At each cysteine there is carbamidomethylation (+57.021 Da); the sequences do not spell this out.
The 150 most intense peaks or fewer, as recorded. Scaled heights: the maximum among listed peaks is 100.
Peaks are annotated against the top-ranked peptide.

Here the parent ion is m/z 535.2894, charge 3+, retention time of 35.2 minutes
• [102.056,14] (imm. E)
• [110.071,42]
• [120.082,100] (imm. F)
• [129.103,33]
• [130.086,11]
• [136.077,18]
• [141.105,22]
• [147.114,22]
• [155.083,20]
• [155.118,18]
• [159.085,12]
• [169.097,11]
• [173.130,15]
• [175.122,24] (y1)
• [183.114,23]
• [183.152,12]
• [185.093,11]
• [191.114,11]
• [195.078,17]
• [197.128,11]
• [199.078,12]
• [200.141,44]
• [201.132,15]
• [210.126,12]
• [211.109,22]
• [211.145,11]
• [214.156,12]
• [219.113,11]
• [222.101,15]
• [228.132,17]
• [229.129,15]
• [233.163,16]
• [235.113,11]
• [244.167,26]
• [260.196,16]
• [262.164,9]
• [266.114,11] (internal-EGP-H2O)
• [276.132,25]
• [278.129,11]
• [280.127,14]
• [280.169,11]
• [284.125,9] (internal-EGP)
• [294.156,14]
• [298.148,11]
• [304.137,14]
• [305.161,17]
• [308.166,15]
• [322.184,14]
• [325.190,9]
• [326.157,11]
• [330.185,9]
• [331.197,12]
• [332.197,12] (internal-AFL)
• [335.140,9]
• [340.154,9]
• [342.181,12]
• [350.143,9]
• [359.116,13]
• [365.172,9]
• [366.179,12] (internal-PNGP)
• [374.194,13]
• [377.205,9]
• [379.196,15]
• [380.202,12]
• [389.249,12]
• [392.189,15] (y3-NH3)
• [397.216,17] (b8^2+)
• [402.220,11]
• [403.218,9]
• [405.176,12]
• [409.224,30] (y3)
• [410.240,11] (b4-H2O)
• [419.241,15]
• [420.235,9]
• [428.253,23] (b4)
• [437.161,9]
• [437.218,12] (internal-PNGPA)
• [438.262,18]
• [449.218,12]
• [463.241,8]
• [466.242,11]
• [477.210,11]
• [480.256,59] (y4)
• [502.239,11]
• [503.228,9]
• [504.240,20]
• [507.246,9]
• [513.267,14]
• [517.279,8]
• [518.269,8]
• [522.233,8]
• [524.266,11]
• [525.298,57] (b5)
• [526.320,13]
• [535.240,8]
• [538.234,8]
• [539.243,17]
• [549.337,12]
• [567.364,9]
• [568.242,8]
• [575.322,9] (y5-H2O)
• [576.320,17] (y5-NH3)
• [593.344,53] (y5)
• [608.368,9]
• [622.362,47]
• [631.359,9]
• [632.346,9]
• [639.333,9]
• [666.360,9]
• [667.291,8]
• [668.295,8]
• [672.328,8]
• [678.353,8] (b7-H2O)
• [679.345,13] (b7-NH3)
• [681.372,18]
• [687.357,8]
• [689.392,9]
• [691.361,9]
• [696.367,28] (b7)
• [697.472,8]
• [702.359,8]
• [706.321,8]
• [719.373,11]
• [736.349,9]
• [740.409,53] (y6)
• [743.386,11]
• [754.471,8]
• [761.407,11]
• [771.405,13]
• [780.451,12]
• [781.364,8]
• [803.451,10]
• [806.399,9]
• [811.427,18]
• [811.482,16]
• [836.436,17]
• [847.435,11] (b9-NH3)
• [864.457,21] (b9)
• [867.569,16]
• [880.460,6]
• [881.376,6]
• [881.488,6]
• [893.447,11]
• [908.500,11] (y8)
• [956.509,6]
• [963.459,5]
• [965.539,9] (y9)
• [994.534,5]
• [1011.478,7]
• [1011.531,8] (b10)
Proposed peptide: KLEGPNGPAFLAFSR, probability 99%
Modifications: none; Formula: C74H114N20O20; Mass error: -3.4 ppm; Intensity explained: 29%; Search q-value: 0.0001; Observed mass: 1602.846 Da; Order taken from the database: K1-G4, F13-S14

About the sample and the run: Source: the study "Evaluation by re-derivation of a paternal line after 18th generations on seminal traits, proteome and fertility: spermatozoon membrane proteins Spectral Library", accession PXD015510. Biological source: Oryctolagus cuniculus cuniculus. Recorded for this sample: strain: paternal line R; material: spermatozoa. The protease used was trypsin. The instrument used was TripleTOF 5600.